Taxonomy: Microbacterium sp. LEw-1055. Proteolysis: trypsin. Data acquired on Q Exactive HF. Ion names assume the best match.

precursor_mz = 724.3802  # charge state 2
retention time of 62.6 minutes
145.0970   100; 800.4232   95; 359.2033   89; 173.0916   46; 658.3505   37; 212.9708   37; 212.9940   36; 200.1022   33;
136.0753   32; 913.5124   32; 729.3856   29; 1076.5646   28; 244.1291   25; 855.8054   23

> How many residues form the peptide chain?
Length: 14 residues.

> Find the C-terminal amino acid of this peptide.
Arginine, i.e. R.

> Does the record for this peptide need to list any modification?
No.

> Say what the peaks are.
immonium Y: 136.0753
a2: 145.0970
b2: 173.0916
internal-AQ: 200.1022
b3: 244.1291
y3: 359.2033
y6: 658.3505
y7: 729.3856
y8: 800.4232
y9: 913.5124
y10: 1076.5646

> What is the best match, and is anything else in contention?
TAAQYIAAGIEPSR (99%)

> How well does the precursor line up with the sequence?
The expected m/z is 724.3806, making the error -0.6 ppm.

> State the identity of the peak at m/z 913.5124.
At m/z 913.5124: y9, corresponding to the last 9 residues (IAAGIEPSR), charge 1+.

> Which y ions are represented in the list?
y3, y6, y7, y8, y9 and y10.